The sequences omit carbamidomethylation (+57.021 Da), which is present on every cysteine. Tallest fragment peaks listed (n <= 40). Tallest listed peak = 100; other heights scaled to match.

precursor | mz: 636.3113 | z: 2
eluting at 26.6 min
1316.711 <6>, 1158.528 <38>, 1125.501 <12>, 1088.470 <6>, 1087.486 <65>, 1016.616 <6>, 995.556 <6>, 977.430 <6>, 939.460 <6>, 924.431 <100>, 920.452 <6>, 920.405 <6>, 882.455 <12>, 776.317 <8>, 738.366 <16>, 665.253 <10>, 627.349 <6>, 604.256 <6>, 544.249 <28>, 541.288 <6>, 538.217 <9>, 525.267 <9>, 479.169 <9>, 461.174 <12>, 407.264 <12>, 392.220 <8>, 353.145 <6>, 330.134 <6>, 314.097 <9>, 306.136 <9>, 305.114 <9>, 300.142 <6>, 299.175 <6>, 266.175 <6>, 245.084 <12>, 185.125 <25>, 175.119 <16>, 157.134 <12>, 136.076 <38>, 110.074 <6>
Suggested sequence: LAYGEDSEFIK (firm, 99%)
Molecular formula: C58H86N12O20
Calculated mass: 1270.6081 Da
Precursor error: -0.1 ppm
Peak annotations:
- 924.431: y8
- 1087.486: y9
- 1158.528: y10
- 136.076: imm. Y
- 544.249: y9(2+)
- 185.125: b2
- 738.366: y6
- 157.134: a2
- 407.264: y3
- 1125.501: b10

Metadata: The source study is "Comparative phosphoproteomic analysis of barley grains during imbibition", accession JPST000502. The protease here was trypsin. Instrument | TripleTOF 5600.